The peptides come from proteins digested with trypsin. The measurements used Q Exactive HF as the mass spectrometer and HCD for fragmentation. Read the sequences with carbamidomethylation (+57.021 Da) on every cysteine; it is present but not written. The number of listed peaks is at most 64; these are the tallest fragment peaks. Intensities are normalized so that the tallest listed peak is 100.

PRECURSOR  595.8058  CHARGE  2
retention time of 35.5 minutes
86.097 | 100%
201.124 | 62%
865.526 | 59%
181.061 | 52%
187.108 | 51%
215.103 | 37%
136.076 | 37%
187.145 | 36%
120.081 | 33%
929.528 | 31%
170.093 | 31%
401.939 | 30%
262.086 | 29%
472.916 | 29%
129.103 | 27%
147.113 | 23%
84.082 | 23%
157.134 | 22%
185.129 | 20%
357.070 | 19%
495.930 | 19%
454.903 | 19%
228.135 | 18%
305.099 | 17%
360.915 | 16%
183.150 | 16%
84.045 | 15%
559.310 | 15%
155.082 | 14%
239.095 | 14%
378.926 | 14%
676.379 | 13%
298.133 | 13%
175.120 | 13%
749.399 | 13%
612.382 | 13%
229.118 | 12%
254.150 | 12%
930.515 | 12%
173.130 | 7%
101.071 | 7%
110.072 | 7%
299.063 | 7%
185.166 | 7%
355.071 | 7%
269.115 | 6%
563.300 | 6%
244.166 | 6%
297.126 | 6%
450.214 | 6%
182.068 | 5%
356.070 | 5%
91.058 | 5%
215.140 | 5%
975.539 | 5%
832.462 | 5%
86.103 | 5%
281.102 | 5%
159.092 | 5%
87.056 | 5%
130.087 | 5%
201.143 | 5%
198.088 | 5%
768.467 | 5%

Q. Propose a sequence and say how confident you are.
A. NM(ox)PGVLIAM(ox)GR
Match confidence: firm, 99%

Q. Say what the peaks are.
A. 86.097: immonium L/I, 87.056: a1, 175.120: y1, 198.088: b2-64, 262.086: b2, 450.214: y4, 563.300: y5, 612.382: y6-64, 676.379: y6, 865.526: y9-64, 929.528: y9

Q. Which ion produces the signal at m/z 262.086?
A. m/z 262.086 is b2: the first 2 residues (NM), charge 1+.

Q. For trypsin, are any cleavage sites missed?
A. No missed cleavages.